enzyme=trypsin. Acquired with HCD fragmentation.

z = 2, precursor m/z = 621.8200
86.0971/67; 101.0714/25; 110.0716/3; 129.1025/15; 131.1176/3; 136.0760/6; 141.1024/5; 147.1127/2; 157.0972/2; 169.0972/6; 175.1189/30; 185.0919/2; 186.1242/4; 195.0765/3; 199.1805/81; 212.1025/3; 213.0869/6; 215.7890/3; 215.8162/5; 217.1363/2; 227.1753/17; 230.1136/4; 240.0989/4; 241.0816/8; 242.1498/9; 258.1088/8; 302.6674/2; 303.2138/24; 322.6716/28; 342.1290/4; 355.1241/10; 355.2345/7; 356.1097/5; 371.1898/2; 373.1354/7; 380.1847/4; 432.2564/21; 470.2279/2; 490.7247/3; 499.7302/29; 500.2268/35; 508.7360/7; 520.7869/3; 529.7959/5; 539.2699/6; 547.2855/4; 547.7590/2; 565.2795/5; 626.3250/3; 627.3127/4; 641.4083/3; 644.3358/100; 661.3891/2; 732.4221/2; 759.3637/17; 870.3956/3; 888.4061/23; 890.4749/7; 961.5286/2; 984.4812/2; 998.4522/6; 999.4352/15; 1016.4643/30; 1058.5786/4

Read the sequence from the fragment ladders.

The neutral mass of the precursor (m/z 621.8200, 2+) is 1241.625 Da.

Series: y; read from: C-terminus; start: water plus a proton (19.018):
y1 175.1189: +156.1011 = R
y2 303.2138: +128.0949 = K
y3 432.2564: +129.0426 = E
y4 547.2855: +115.0291 = D
y5 644.3358: +97.0503 = P
y6 759.3637: +115.0279 = D
y7 888.4061: +129.0424 = E
y8 1016.4643: +128.0582 = Q
MH+ - last y ion: 226.17 = tentatively L/I + L/I

For the b series, read from the N-terminus and start from a proton (1.007):
b2 227.1753: +226.1680 = tentatively L/I + L/I
b3 355.2345: +128.0592 = Q

These singly charged ions give only part of the sequence: <gap 226.1680>QEDPDEKR.

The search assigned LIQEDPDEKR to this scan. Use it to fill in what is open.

The gap of 226.1680 is LI, calculated 226.168.
Whole peptide: calculated 1241.625 Da, measured 1241.625.

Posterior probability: 0.99
Ion assignments: {"y1+": 175.1189, "y2+": 303.2138, "y3+": 432.2564, "y4+": 547.2855, "y5+": 644.3358, "y5++": 322.6716, "y6+": 759.3637, "y6++": 380.1847, "y7+": 888.4061, "y8+": 1016.4643, "y8++": 508.7360, "y9++": 565.2795, "b2+": 227.1753, "b3+": 355.2345, "y5-H2O+": 626.3250, "y5-NH3+": 627.3127, "y7-H2O+": 870.3956, "y8-H2O+": 998.4522, "y8-NH3+": 999.4352, "y8-H2O++": 499.7302, "y8-NH3++": 500.2268, "a2+": 199.1805, "int(DP-CO)": 185.0919, "int(DP)": 213.0869, "int(QE-CO)": 230.1136, "int(QE-H2O)": 240.0989, "int(IQ)": 242.1498, "int(QE)": 258.1088, "int(EDP)": 342.1290, "int(QED-H2O)": 355.1241, "int(IQE)": 371.1898, "int(QED)": 373.1354, "int(PDEK)": 470.2279, "L/I immonium": 86.0971, "Q immonium": 101.0714}